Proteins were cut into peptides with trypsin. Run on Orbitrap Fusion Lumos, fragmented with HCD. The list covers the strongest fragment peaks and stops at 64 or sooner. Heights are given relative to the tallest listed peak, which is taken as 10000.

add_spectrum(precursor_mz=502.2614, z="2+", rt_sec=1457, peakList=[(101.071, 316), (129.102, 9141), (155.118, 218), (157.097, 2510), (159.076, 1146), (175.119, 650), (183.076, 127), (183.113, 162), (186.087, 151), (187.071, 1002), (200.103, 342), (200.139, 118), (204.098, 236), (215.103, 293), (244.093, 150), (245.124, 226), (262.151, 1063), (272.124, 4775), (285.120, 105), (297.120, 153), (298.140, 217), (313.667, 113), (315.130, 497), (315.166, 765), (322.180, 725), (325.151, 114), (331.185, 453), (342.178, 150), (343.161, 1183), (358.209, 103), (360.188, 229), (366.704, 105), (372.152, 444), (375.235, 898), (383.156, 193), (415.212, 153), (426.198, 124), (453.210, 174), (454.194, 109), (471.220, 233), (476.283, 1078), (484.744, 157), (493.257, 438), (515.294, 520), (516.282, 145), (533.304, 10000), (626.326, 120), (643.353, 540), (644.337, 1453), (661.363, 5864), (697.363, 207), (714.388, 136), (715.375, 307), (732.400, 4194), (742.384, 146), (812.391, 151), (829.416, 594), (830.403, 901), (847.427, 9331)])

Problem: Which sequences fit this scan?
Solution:
#1 GVDAQGTLSR: very strong

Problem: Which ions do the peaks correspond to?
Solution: 101.071 = Q immonium; 129.102 = a2; 157.097 = b2; 159.076 = int. GT; 175.119 = y1; 186.087 = int. QG; 187.071 = int. DA; 200.103 = int. AQ; 215.103 = int. VD; 245.124 = y2-NH3; 262.151 = y2; 272.124 = b3; 315.130 = int. DAQ; 315.166 = a4; 322.180 = y6-H2O 2+; 325.151 = b4-H2O; 331.185 = y6 2+; 343.161 = b4; 358.209 = y3-NH3; 366.704 = y7 2+; 372.152 = int. DAQG; 375.235 = y3; 415.212 = y8-H2O 2+; 453.210 = b5-H2O; 454.194 = b5-NH3; 471.220 = b5; 476.283 = y4; 493.257 = precursor-H2O 2+; 515.294 = y5-H2O; 516.282 = y5-NH3; 533.304 = y5; 643.353 = y6-H2O; 644.337 = y6-NH3; 661.363 = y6; 714.388 = y7-H2O; 715.375 = y7-NH3; 732.400 = y7; 830.403 = y8-NH3; 847.427 = y8

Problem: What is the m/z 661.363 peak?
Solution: The peak at m/z 661.363 comes from y6, that is, the last 6 residues (QGTLSR), charge 1+.